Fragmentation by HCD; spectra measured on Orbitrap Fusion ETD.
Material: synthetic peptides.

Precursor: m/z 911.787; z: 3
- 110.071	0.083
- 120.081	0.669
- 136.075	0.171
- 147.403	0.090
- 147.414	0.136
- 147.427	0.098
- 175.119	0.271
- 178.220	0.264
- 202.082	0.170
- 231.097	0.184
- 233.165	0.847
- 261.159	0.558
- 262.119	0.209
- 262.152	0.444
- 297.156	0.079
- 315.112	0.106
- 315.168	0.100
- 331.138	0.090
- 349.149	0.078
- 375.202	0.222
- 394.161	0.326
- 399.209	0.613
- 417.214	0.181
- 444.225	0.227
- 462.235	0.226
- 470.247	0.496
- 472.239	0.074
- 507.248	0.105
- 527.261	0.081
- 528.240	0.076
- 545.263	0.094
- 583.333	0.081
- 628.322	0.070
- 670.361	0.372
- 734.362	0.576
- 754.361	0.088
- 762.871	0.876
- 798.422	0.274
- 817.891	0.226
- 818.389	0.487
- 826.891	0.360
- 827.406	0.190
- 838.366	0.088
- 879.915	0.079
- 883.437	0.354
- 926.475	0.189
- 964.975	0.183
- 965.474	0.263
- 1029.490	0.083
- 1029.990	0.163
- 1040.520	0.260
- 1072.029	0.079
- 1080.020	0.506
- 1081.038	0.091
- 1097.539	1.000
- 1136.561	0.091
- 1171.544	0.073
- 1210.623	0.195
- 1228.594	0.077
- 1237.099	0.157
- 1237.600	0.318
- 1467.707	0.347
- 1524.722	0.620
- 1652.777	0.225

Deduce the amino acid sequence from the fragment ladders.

The precursor's neutral mass is 2732.339 Da, given m/z 911.787 and charge 3+.

From the C-terminus, the y series, with water plus one proton (19.018) as its origin:
y1 175.119: +156.101 = R
y2 262.152: +87.033 = S
y3 399.209: +137.057 = H
y4 470.247: +71.038 = A
y5 583.333: +113.086 = L/I
y6 670.361: +87.028 = S
y7 798.422: +128.061 = Q
y8 926.475: +128.053 = Q
y9 1040.520: +114.045 = N
y10 1097.539: +57.019 = G
y11 1210.623: +113.084 = L/I
y13 1467.707: +257.084 = a gap that may be C(+57.02) + P, or E + Q (this step gives no order)
y14 1524.722: +57.015 = G
y15 1652.777: +128.055 = Q
Difference between MH+ and the last y ion: 1080.57 = a stretch of undetermined residues

b series, N-terminal end first, starting from the mass of a proton (1.007):
b2 261.159: +260.152 = a gap that may be F + L/I (this step gives no order)
b3 375.202: +114.043 = N
b4 462.235: +87.033 = S

Given the precursor mass, the b ion at 462.235 and the y ion at 1652.777 break bonds that are 619.34 apart: a stretch of undetermined residues

What the steps support is <gap 260.152>NS<gap 619.34>QG<gap 257.084>LGNQQSLAHSR; they leave the rest open. L stands for leucine or isoleucine, which have the same mass.

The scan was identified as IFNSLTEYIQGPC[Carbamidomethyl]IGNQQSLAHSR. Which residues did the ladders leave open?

260.152: IF, 260.152 by calculation
619.34: LTEYI, 619.322 by calculation
257.084: PC[Carbamidomethyl], 257.083 by calculation
Whole peptide: calculated 2732.334 Da, measured 2732.339.

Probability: 99%
Peak identities: {"175.119": "y1", "262.152": "y2", "399.209": "y3", "470.247": "y4", "583.333": "y5", "670.361": "y6", "798.422": "y7", "926.475": "y8", "1040.520": "y9", "1097.539": "y10", "1210.623": "y11", "1467.707": "y13", "734.362": "y13++", "1524.722": "y14", "762.871": "y14++", "1652.777": "y15", "826.891": "y15++", "883.437": "y16++", "964.975": "y17++", "1029.490": "y18++", "1080.020": "y19++", "1136.561": "y20++", "1237.099": "y22++", "261.159": "b2", "375.202": "b3", "462.235": "b4", "754.361": "y14-NH3++", "817.891": "y15-H2O++", "818.389": "y15-NH3++", "1171.544": "y21-NH3++", "1228.594": "y22-NH3++", "444.225": "b4-H2O", "233.165": "a2", "202.082": "int. NS", "231.097": "int. TE", "262.119": "int. FN", "297.156": "int. NSL-H2O", "315.112": "int. GPC[Carbamidomethyl]", "315.168": "int. NSL", "331.138": "int. C[Carbamidomethyl]IG", "349.149": "int. FNS", "394.161": "int. TEY", "507.248": "int. LTEY", "110.071": "imm. H", "120.081": "imm. F", "136.075": "imm. Y", "827.406": "y15++ isotope", "965.474": "y17++ isotope", "1029.990": "y18++ isotope", "1237.600": "y22++ isotope"}